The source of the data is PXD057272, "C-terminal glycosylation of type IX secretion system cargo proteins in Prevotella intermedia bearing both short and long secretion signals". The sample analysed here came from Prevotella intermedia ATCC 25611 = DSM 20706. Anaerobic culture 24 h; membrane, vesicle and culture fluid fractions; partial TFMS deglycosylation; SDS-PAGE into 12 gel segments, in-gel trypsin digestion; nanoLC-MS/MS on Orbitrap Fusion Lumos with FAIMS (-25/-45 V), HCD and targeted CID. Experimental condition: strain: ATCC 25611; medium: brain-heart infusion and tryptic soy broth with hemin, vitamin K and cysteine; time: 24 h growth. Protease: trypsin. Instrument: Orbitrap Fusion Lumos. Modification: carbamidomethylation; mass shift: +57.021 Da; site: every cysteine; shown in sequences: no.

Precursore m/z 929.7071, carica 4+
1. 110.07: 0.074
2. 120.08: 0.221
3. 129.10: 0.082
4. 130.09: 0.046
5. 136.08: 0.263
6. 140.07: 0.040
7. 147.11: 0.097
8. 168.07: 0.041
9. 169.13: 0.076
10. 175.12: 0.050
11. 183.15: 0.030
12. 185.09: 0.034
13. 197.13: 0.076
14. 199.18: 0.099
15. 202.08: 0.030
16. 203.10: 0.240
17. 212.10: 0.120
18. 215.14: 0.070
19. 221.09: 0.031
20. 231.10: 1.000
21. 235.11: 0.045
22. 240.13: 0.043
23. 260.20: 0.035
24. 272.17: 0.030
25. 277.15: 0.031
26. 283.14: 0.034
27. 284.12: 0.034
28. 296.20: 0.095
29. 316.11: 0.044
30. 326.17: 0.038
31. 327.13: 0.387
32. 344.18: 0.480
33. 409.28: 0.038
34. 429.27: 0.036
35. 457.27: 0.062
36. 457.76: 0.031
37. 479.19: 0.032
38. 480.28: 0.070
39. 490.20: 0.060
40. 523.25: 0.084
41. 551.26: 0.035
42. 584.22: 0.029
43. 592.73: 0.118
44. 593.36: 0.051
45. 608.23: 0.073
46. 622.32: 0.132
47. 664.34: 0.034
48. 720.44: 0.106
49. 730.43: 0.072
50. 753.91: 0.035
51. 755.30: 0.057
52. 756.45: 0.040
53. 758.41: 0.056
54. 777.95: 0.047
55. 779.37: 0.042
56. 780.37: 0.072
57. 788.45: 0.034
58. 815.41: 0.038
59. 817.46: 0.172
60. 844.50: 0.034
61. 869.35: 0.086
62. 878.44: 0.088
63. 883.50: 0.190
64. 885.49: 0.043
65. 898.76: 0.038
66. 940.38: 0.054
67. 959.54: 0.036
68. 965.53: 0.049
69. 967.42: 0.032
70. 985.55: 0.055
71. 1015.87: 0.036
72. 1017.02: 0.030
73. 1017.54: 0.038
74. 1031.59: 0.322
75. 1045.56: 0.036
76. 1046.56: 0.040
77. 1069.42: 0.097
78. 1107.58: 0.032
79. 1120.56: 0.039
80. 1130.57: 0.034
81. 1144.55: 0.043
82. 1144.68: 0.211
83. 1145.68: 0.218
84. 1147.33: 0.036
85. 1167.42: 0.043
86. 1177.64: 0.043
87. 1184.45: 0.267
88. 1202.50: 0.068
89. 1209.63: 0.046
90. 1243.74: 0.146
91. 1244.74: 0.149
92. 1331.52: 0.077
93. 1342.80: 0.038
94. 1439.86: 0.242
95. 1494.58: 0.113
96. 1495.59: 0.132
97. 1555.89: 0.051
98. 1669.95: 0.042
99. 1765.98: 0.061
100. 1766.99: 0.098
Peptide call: TEIIPDEHEFNAEDFYPNDPVVITISHLGYIK
Certainty: 0.99
Calculated mass: 3714.8094 Da; Precursor mass error: -2.7 ppm; Intensity explained: 69%; Measured neutral mass: 3714.799 Da
Assigned peaks: [(231.10, "b2"), (344.18, "b3"), (327.13, "PND internal"), (1031.59, "y9"), (136.08, "imm Y"), (1439.86, "y13"), (203.10, "a2"), (120.08, "imm F"), (1145.68, "y10+i"), (1144.68, "y10"), (883.50, "y16(2+)"), (817.46, "y7"), (1244.74, "y11+i"), (1243.74, "y11"), (622.32, "PNDPVV internal"), (212.10, "PN internal"), (720.44, "y13(2+)"), (1766.99, "y16+i"), (147.11, "y1"), (296.20, "PVV internal"), (523.25, "PNDPV internal"), (129.10, "y1-H2O"), (169.13, "PV-CO internal"), (197.13, "PV internal"), (110.07, "imm H"), (608.23, "PDEHE internal"), (730.43, "y6"), (780.37, "b7-H2O"), (215.14, "IT internal"), (480.28, "y4"), (457.27, "b4"), (1765.98, "y16"), (490.20, "YPND internal"), (755.30, "PDEHEF internal"), (593.36, "y5"), (777.95, "y14(2+)"), (130.09, "y1-NH3"), (316.11, "AED internal"), (409.28, "PVVI internal"), (1342.80, "y12"), (326.17, "b3-H2O"), (429.27, "a4"), (260.20, "y2"), (479.19, "PDEH internal"), (277.15, "YI internal"), (221.09, "GY internal")]